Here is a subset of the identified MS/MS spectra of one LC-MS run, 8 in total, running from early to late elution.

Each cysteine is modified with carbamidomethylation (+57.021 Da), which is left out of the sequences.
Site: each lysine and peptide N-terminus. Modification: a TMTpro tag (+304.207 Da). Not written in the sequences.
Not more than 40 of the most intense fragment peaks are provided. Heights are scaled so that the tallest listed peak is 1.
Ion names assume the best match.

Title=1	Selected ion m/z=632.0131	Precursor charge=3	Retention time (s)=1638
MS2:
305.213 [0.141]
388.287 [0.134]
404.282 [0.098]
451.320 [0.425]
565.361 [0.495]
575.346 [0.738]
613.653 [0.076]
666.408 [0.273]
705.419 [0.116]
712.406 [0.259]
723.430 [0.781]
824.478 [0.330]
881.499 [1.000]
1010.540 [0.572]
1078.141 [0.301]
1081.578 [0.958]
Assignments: 305.213 whole tag | 404.282 b1 | 451.320 y1 | 565.361 y2 | 575.346 b3 | 666.408 y3 | 705.419 y4-H2O | 712.406 b4 | 723.430 y4 | 824.478 y5 | 881.499 y6 | 1010.540 y7 | 1081.578 y8
First choice: VGNHTAEGTGTNK
ID confidence: firm, 99%
Modifications: only the fixed ones
Formula: C67[13C]14H134N20[15N]4O27
Monoisotopic mass: 1893.0201 Da
Backbone bonds with an ion: 11 of 12
Species: Homo sapiens

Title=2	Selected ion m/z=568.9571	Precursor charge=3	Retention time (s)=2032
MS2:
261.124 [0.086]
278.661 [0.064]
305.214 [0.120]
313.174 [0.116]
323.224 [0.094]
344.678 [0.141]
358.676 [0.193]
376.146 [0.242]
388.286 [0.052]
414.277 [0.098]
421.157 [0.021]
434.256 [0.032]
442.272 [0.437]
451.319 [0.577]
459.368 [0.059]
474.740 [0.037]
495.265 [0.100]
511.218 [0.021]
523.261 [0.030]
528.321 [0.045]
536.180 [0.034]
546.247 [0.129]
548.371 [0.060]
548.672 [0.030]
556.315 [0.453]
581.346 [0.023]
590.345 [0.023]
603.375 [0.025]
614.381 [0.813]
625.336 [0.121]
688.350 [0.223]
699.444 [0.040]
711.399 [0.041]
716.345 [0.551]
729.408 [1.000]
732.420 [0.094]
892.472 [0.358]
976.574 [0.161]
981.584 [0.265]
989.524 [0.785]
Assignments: 261.124 PY internal | 278.661 b2++ | 305.214 whole tag | 358.676 b3++ | 376.146 PYD internal | 414.277 a1 | 442.272 b1 | 451.319 y1 | 495.265 y5++ | 528.321 a2 | 536.180 CPYD internal | 546.247 b6++ | 556.315 b2 | 614.381 y2 | 688.350 a3 | 711.399 y3-H2O | 716.345 b3 | 729.408 y3 | 892.472 y4 | 989.524 y5
First choice: HNCPYDYK
ID confidence: good, 90%
Modifications: only the fixed ones
Formula: C64[13C]14H115N15[15N]4O21S
Monoisotopic mass: 1703.8587 Da
Backbone bonds with an ion: 7 of 7
Species: Homo sapiens

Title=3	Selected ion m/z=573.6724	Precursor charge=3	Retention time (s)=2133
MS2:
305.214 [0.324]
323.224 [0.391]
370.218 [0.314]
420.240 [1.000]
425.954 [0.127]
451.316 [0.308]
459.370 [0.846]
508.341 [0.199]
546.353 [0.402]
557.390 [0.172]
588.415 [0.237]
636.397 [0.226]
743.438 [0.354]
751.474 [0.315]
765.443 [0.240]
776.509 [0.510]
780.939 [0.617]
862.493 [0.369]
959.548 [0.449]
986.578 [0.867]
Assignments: 305.214 whole tag | 420.240 b1 | 451.316 y1 | 508.341 y2 | 636.397 y3 | 743.438 b4-NH3 | 765.443 y4 | 862.493 y5 | 959.548 y6
First choice: DLRAPPEQGK
ID confidence: firm, 99%
Modifications: only the fixed ones
Formula: C63[13C]14H129N17[15N]4O22
Monoisotopic mass: 1717.9972 Da
Backbone bonds with an ion: 7 of 9
Species: Homo sapiens

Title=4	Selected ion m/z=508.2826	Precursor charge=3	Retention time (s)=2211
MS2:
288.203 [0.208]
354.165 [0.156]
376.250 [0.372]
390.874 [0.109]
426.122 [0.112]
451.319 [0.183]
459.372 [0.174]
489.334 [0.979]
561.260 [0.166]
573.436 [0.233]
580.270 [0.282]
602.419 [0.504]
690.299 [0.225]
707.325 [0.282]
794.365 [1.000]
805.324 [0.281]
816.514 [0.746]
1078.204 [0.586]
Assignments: 354.165 y5++ | 376.250 b1 | 489.334 b2 | 561.260 y4-NH3 | 602.419 b3 | 690.299 y5-NH3 | 707.325 y5 | 805.324 y6-NH3 | 816.514 b5
First choice: ALIVDESCRR
ID confidence: good, 90%
Modifications: only the fixed ones
Formula: C57[13C]7H112N18[15N]2O20S
Monoisotopic mass: 1521.8258 Da
Backbone bonds with an ion: 4 of 9
Species: Homo sapiens

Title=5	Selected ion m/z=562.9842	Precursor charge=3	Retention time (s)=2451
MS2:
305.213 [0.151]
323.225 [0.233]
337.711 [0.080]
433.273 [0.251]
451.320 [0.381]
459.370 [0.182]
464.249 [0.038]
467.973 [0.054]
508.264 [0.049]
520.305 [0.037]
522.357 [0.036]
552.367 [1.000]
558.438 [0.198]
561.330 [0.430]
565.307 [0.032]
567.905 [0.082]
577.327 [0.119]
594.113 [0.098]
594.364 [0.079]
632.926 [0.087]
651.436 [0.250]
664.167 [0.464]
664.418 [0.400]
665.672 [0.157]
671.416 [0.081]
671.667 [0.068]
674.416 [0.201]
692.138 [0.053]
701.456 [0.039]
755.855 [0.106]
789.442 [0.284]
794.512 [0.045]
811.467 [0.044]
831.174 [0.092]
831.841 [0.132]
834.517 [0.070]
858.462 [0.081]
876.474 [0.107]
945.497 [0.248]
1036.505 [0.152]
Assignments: 305.213 whole tag | 433.273 b1 | 451.320 y1 | 552.367 y2 | 561.330 b2 | 651.436 y3 | 674.416 b3 | 789.442 b4 | 811.467 y4 | 858.462 b5-H2O | 876.474 b5 | 1036.505 b6
First choice: QQLDSCVTK
ID confidence: firm, 99%
Modifications: only the fixed ones
Formula: C59[13C]14H125N15[15N]4O23S
Monoisotopic mass: 1685.9268 Da
Backbone bonds with an ion: 8 of 8
Species: Homo sapiens

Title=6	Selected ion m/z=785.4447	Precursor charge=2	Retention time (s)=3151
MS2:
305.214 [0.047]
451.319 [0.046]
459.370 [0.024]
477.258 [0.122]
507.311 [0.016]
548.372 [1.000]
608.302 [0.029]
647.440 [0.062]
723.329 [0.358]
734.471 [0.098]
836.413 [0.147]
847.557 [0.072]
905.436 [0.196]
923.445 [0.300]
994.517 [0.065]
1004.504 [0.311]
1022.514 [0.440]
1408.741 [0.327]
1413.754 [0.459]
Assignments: 305.214 whole tag | 451.319 y1 | 477.258 b2 | 548.372 y2 | 608.302 b3 | 647.440 y3 | 723.329 b4 | 734.471 y4 | 836.413 b5 | 847.557 y5 | 905.436 b6-H2O | 923.445 b6 | 994.517 a7 | 1004.504 b7-H2O | 1022.514 b7
First choice: GDMDISVPK
ID confidence: firm, 99%
Modifications: only the fixed ones
Formula: C56[13C]14H118N12[15N]4O21S
Monoisotopic mass: 1568.8729 Da
Backbone bonds with an ion: 7 of 8
Species: Homo sapiens

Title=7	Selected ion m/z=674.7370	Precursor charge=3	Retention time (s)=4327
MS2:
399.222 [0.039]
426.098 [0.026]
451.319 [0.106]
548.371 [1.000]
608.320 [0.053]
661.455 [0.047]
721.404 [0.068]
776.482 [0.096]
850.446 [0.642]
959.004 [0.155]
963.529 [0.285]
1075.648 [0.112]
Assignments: 399.222 LAVD internal | 451.319 y1 | 548.371 y2 | 608.320 b3 | 661.455 y3 | 721.404 b4 | 776.482 y4 | 850.446 b5 | 963.529 b6
First choice: SSEIEILAVDLPK
ID confidence: firm, 99%
Modifications: only the fixed ones
Formula: C79[13C]14H158N16[15N]4O28
Monoisotopic mass: 2021.1906 Da
Backbone bonds with an ion: 8 of 12
Species: Homo sapiens

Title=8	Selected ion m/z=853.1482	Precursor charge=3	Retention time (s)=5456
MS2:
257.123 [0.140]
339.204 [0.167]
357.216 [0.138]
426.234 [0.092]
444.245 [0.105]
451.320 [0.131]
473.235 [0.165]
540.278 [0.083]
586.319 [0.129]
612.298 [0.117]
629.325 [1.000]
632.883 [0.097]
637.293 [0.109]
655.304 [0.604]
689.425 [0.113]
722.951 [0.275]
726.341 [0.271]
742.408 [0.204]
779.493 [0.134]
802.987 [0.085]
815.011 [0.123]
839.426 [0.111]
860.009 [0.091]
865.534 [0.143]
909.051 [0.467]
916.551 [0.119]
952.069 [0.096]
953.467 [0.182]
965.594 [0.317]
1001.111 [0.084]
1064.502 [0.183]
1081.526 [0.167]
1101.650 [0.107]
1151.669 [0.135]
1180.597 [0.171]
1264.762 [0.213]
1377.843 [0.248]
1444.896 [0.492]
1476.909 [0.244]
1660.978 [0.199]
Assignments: 257.123 y2 | 632.883 b8++ | 637.293 y6-H2O | 655.304 y6 | 689.425 b9++ | 726.341 y7 | 802.987 b11++ | 839.426 y8 | 860.009 b12++ | 916.551 b13++ | 952.069 b14++ | 953.467 y9 | 1064.502 y10-NH3 | 1081.526 y10 | 1151.669 b7 | 1180.597 y11 | 1264.762 b8 | 1377.843 b9 | 1476.909 b10
First choice: RLETFLSLLVQNLAPAETHT
ID confidence: good, 90%
Modifications: only the fixed ones
Formula: C109[13C]7H190N28[15N]2O34
Monoisotopic mass: 2556.4236 Da
Backbone bonds with an ion: 9 of 19
Species: Homo sapiens

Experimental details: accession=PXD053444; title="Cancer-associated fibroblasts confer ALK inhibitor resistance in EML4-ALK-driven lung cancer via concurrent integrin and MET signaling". Source species: Homo sapiens. The study asks how cancer-associated fibroblasts make EML4-ALK-driven non-small cell lung cancer cells resistant to ALK kinase inhibitors. Cell-type-specific labelling with amino acid precursors (CTAP) was combined with TMTpro 16-plex expression proteomics to compare cancer cells in monoculture and in coculture with fibroblasts, treated with vehicle (DMSO) or an ALK inhibitor, with 4 replicates each. All runs here are high-pH fractions of one multiplexed pool. Proteolytic enzyme: trypsin. What were the spectra measured on? Q Exactive.